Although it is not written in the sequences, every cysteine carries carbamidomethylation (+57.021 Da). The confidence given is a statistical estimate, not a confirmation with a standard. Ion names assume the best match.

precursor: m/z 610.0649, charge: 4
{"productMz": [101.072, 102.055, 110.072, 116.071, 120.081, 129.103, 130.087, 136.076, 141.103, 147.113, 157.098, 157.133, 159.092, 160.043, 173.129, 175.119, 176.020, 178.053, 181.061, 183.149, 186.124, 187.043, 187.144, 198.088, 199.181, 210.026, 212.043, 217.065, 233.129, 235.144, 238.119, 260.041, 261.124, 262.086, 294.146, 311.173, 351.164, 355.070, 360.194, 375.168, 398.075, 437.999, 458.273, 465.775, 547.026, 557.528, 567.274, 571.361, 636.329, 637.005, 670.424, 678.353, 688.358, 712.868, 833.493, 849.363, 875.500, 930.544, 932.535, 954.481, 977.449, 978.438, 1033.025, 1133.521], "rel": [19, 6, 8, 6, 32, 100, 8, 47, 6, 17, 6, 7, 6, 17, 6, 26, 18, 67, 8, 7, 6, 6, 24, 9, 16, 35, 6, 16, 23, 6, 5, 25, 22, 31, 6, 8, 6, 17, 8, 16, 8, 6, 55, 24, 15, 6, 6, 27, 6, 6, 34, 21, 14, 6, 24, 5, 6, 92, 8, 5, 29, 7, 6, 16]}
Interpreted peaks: 136.076 (Imm-Y); 175.119 (y1+); 198.088 (b2-CH4SO+); 262.086 (b2+); 311.173 (b3-CH4SO+); 360.194 (PYV internal); 375.168 (b3+); 458.273 (y4+); 465.775 (y8++); 571.361 (y5+); 636.329 (y17+++); 670.424 (y6+); 688.358 (y19+++); 833.493 (y7+); 930.544 (y8+)
Suggested sequence: M[+15.9949]NLGVGAYRDDNGKPYVLPSVR [90%]
Calculated mass: 2436.2220 Da; Mass error: +3.5 ppm; Share of listed intensity explained: 37%; Cleavages seen: 9 of 21; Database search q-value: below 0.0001; Residues the ladder does not order: M1-N2, G4-V5, G6-K14, P19-V21

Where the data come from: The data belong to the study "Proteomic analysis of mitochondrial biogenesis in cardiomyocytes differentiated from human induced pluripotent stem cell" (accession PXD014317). The study covers Homo sapiens and Mus musculus. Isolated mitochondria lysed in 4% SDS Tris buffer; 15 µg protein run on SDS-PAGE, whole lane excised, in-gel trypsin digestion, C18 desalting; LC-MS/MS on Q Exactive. The proteins were cleaved with trypsin. The data come from Q Exactive.